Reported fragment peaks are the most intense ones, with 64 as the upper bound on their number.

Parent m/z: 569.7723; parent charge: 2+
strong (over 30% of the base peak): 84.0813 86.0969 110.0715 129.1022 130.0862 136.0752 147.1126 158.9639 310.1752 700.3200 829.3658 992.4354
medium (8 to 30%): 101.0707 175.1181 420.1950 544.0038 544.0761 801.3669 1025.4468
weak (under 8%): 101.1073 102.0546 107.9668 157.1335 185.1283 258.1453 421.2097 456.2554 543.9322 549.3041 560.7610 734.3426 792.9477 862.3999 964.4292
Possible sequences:
#1 IADREDEYK (prob. 99%)
Modifications: none; Formula: C48H75N13O19; Precursor error: -0.1 ppm; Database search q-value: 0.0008
Fragment assignments: immonium K-NH3 84.0813, immonium L/I 86.0969, immonium K 101.1073, immonium E 102.0546, y1-H2O 129.1022, y1-NH3 130.0862, immonium Y 136.0752, y1 147.1126, a2 157.1335, b2 185.1283, y2 310.1752, y6++ 420.1950, y3-H2O 421.2097, b4 456.2554, parent-H2O++ 560.7610, b6 700.3200, a7 801.3669, b7 829.3658, a8 964.4292, b8 992.4354, y8 1025.4468

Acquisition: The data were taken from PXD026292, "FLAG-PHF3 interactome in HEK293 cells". In terms of species, the sample is from Homo sapiens. Recorded for this sample: strain: HEK293T; material: cells (anti-FLAG immunoprecipitate); time: 48 h after transfection; extract: glycine eluate, trypsin digest. The enzyme used for digestion was trypsin. Acquisition: HCD on Q Exactive.